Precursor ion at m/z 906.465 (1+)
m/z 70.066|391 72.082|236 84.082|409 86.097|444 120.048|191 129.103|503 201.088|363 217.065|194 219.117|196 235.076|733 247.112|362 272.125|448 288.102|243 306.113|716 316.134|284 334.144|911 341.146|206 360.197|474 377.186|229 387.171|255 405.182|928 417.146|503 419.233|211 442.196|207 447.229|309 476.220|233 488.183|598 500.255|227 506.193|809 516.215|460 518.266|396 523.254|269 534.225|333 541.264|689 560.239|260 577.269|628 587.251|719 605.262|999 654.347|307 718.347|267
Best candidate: AEASM[Oxidation]VIAV, secure
PTMs: oxidation on M5; Theoretical neutral mass: 905.4528 Da; Explained intensity: 63%; Neutral mass: 905.458 Da; Residues whose order the peaks leave open: A1-E2, S4-M5, A8-V9
Fragment annotation:
m/z 70.066|391 [none] 72.082|236 [V immonium] 84.082|409 [none] 86.097|444 [L/I immonium] 120.048|191 [none] 129.103|503 [none] 201.088|363 [b2] 217.065|194 [none] 219.117|196 [none] 235.076|733 [none] 247.112|362 [none] 272.125|448 [b3] 288.102|243 [internal-ASM[Oxidation]-H2O] 306.113|716 [internal-ASM[Oxidation]] 316.134|284 [internal-SM[Oxidation]V-H2O] 334.144|911 [internal-SM[Oxidation]V] 341.146|206 [b4-H2O] 360.197|474 [internal-M[Oxidation]VI] 377.186|229 [none] 387.171|255 [none] 405.182|928 [internal-ASM[Oxidation]V] 417.146|503 [none] 419.233|211 [none] 442.196|207 [b5-CH4SO] 447.229|309 [internal-SM[Oxidation]VI] 476.220|233 [none] 488.183|598 [b5-H2O] 500.255|227 [none] 506.193|809 [b5] 516.215|460 [none] 518.266|396 [none] 523.254|269 [none] 534.225|333 [none] 541.264|689 [b6-CH4SO] 560.239|260 [none] 577.269|628 [a6] 587.251|719 [b6-H2O] 605.262|999 [b6] 654.347|307 [b7-CH4SO] 718.347|267 [b7]

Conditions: Source species: Homo sapiens. Sample details: strain: HAP1; material: cultured cells; extract: HLA class I immunopeptides (W6/32 immunoprecipitation). Enzyme: none (no digestion step). Spectra from Q Exactive HF, fragmentation method HCD.